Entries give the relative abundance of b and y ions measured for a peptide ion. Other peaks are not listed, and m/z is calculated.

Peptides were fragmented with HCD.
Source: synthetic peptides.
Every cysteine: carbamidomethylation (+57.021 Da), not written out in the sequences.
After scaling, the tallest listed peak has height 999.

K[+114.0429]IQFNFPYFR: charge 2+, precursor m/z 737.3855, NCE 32
175.12(80) [y1],
322.19(40) [y2],
356.23(110) [b2],
484.29(110) [b3],
582.30(420) [y4],
631.36(30) [b4],
729.37(200) [y5],
745.40(20) [b5],
843.41(230) [y6],
892.47(40) [b6],
990.48(470) [y7],
1118.54(999) [y8],
1231.63(170) [y9]

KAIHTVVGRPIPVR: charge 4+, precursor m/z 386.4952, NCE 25
175.12(90) [y1],
225.64(50) [b4²⁺],
276.17(50) [b5²⁺],
313.22(20) [b3],
321.53(10) [b9³⁺],
365.23(20) [y10³⁺],
371.24(110) [y3],
397.75(150) [y7²⁺],
410.92(240) [y11³⁺],
447.29(999) [y8²⁺],
448.61(70) [y12³⁺],
450.28(100) [b4],
472.29(350) [y13³⁺],
496.82(500) [y9²⁺],
547.35(410) [y10²⁺],
551.33(20) [b5],
581.38(110) [y5],
586.87(10) [b11²⁺],
615.88(120) [y11²⁺]

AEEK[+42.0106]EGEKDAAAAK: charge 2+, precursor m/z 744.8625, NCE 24
147.11(280) [y1],
201.09(70) [b2],
218.15(360) [y2],
289.19(200) [y3],
330.13(60) [b3],
360.22(80) [y4],
431.26(430) [y5],
500.24(230) [b4],
546.29(80) [y6],
580.30(519) [y11²⁺],
600.77(190) [b11²⁺],
629.28(270) [b5],
636.29(260) [b12²⁺],
644.82(999) [y12²⁺],
671.81(90) [b13²⁺],
674.38(90) [y7],
709.34(90) [y13²⁺],
815.34(230) [b7],
860.45(639) [y9],
989.49(330) [y10],
1058.46(380) [b9],
1200.54(170) [b11],
1271.57(230) [b12],
1342.61(250) [b13]

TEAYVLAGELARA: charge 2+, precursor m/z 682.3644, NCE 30
231.10(579) [b2],
246.16(50) [y2],
302.13(679) [b3],
317.19(50) [y3],
430.28(100) [y4],
465.20(240) [b4],
559.32(70) [y5],
564.27(110) [b5],
616.34(659) [y6],
677.35(30) [b6],
687.38(769) [y7],
800.46(999) [y8],
899.53(539) [y9],
1062.59(260) [y10],
1133.63(300) [y11]

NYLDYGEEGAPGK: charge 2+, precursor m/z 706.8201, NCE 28
147.11(40) [y1],
278.11(509) [b2],
301.19(929) [y3],
372.22(40) [y4],
391.20(370) [b3],
429.25(50) [y5],
506.22(160) [b4],
558.29(70) [y6],
687.33(60) [y7],
744.35(390) [y8],
907.42(450) [y9],
1022.44(889) [y10],
1135.53(999) [y11]

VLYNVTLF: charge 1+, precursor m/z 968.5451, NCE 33
213.16(777) [b2],
279.17(74) [y2],
376.22(358) [b3],
380.22(49) [y3],
490.27(999) [b4],
589.33(506) [b5],
690.38(148) [b6],
803.47(74) [b7]

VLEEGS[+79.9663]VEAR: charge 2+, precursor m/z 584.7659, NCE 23
175.12(120) [y1],
213.16(939) [b2],
246.16(120) [y2],
342.20(290) [b3],
375.20(240) [y3],
471.24(180) [b4],
478.69(529) [y8²⁺],
535.23(440) [y9²⁺],
698.29(300) [y6],
827.33(400) [y7],
956.37(999) [y8]

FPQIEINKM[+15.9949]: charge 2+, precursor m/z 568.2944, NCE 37
166.05(949) [y1],
245.13(480) [b2],
294.15(999) [y2],
373.19(440) [b3],
408.19(889) [y3],
446.23(40) [y7²⁺],
494.76(500) [y8²⁺],
521.28(450) [y4],
615.31(270) [b5],
650.32(539) [y5],
728.40(110) [b6],
763.40(619) [y6],
842.44(20) [b7],
891.46(180) [y7],
988.51(60) [y8]

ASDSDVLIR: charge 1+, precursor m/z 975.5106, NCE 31
175.12(410) [y1],
288.20(50) [y2],
361.14(30) [b4],
401.29(80) [y3],
476.16(160) [b5],
500.36(999) [y4],
575.23(220) [b6],
615.38(30) [y5],
688.31(140) [b7],
702.41(839) [y6],
801.40(40) [b8],
817.44(30) [y7]

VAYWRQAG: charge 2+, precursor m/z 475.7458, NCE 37
147.08(40) [y2],
171.11(320) [b2],
275.14(30) [y3],
431.24(270) [y4],
617.32(769) [y5],
676.36(20) [b5],
780.38(999) [y6],
804.42(10) [b6],
851.42(749) [y7]

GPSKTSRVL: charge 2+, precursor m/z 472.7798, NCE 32
132.10(20) [y1],
155.08(290) [b2],
231.17(20) [y2],
242.11(150) [b3],
352.23(60) [y6²⁺],
357.70(160) [b7²⁺],
370.21(50) [b4],
395.74(30) [y7²⁺],
407.23(60) [b8²⁺],
444.27(260) [y8²⁺],
471.26(20) [b5],
474.30(230) [y4],
575.35(999) [y5],
703.45(420) [y6],
714.39(20) [b7],
790.48(839) [y7]